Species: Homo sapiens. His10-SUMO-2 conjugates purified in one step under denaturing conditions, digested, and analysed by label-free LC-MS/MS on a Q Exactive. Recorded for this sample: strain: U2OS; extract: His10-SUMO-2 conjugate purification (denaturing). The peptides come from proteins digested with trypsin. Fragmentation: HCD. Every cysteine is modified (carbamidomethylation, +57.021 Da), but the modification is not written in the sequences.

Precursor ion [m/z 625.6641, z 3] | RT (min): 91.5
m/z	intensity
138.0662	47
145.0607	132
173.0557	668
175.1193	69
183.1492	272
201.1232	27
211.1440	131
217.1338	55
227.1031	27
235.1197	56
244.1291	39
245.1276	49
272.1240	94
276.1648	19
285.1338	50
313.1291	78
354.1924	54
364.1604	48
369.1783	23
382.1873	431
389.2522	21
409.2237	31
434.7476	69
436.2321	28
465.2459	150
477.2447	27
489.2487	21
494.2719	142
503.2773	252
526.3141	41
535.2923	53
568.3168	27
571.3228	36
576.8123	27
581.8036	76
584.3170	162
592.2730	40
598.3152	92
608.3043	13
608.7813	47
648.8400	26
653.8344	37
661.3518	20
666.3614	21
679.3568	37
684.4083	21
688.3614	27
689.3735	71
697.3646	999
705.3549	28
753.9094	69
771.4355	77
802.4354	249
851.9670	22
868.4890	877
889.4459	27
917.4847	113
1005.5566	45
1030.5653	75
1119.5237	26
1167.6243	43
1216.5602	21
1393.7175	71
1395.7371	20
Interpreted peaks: a1 = 145.0607 | b1 = 173.0557 | y1 = 175.1193 | internal PI-CO = 183.1492 | internal PI = 211.1440 | internal PE = 227.1031 | a2 = 244.1291 | b2 = 272.1240 | y2 = 276.1648 | internal PEH = 364.1604 | b3 = 369.1783 | y3 = 389.2522 | internal IPEH = 477.2447 | y4 = 526.3141 | y13+++ = 535.2923 | y14+++ = 568.3168 | y9++ = 584.3170 | internal PEHID = 592.2730 | y10++ = 648.8400 | y11-H2O++ = 688.3614 | y5 = 689.3735 | y11++ = 697.3646 | internal PEHIDI = 705.3549 | y12++ = 753.9094 | y13++ = 802.4354 | y14++ = 851.9670 | y7 = 917.4847 | y8 = 1030.5653 | y9 = 1167.6243 | y11 = 1393.7175
Leading candidate: (carb)-EVPIPEHIDIYHLTR
ID confidence: 0.99
Also possible: none close
Chemical formula: C85H131N23O25 | Monoisotopic mass: 1873.9686 Da | Cleavages seen: 13 of 14 | Protein's organism: Homo sapiens | Observed mass: 1873.970 Da | Order not fixed by the main ion series: D9-I10